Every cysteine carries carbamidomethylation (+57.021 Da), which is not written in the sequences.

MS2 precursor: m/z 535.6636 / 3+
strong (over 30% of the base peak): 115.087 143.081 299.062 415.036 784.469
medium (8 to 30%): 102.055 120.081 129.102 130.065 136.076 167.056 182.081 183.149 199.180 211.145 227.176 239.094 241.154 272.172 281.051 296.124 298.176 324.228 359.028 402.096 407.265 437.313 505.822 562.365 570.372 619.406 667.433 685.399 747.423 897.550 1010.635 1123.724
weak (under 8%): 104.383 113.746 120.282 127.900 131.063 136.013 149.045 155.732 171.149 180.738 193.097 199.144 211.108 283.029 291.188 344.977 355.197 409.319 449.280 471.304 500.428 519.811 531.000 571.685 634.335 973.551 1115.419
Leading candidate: AAEPLLLIVDVAKPR
Confidence in the match: 0.99
Calculated mass: 1603.9661 Da
Cleavages seen: 10 of 14
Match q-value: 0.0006
Protein's organism: Mycobacterium tuberculosis
Precursor neutral mass: 1603.969 Da
Stretches of unproven order: P4-L5, A12-K13, P14-R15
What each peak is:
102.055 → immonium E
115.087 → a2
143.081 → b2
272.172 → y2
324.228 → int. PLL
437.313 → int. PLLL
449.280 → y8(2+)
471.304 → y4
505.822 → y9(2+)
562.365 → y10(2+)
570.372 → y5
667.433 → y12(2+)
685.399 → y6
784.469 → y7
897.550 → y8
1010.635 → y9
1123.724 → y10

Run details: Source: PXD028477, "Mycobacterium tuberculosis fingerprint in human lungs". Species in the dataset: Homo sapiens and Mycobacterium tuberculosis H37Rv. Recorded for this sample: material: exhaled breath condensate; extract: total protein, trypsin digest. Protein digestion was performed with trypsin. The instrument used was Q Exactive HF-X.